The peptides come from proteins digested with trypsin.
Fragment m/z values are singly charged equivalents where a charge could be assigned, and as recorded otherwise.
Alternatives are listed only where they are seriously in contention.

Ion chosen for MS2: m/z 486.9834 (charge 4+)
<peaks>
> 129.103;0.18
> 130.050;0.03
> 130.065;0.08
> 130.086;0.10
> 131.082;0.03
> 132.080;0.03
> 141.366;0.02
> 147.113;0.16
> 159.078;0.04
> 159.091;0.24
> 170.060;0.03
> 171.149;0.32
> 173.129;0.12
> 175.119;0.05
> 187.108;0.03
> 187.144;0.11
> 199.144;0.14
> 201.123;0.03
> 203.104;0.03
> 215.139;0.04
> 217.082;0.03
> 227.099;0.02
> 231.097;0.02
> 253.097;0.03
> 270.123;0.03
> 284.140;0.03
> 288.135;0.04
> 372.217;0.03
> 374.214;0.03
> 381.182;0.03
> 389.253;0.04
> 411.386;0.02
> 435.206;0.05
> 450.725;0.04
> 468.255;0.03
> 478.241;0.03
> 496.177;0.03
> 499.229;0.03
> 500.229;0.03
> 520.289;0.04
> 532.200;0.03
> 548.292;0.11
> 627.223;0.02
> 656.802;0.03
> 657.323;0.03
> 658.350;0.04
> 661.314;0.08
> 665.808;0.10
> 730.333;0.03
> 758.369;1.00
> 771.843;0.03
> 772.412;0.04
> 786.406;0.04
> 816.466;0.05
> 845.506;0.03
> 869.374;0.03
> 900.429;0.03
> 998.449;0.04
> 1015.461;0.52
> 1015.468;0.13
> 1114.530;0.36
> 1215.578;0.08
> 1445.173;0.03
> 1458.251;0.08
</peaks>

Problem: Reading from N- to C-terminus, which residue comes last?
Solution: The residue is lysine (K).

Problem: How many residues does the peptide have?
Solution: It contains 16 residues.

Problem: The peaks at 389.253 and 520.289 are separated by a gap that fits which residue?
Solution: A residue mass of 131.040, that of methionine (M), matches the observed gap of 131.036.

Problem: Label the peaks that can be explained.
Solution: 147.113: y1, 389.253: y3, 520.289: y4, 786.406: y6, 900.429: y7, 450.725: y7^2, 1015.461: y8, 1114.530: y9, 1215.578: y10, 665.808: y11^2, 199.144: b2, 730.333: b6, 129.103: y1-H2O, 130.086: y1-NH3, 372.217: y3-NH3, 998.449: y8-NH3, 499.229: y8-H2O^2, 656.802: y11-H2O^2, 771.843: y13-H2O^2, 468.255: b4-H2O, 171.149: a2, 173.129: TV-CO internal, 201.123: TV internal, 203.104: TE-CO internal, 217.082: DT internal, 231.097: TE internal, 270.123: WT-H2O internal, 288.135: WT internal, 496.177: DNEH internal, 532.200: WTED internal, 159.091: Imm-W

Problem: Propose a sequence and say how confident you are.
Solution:
#1 VVWTEDTVDNEHMNKK | 0.99

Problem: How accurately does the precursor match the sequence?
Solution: Theory gives m/z 486.9835; the error is then -0.1 ppm.

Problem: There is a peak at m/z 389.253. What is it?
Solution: Peak at m/z 389.253, assigned y3: the last 3 residues (NKK), charge 1+.

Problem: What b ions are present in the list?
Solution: b2 and b6.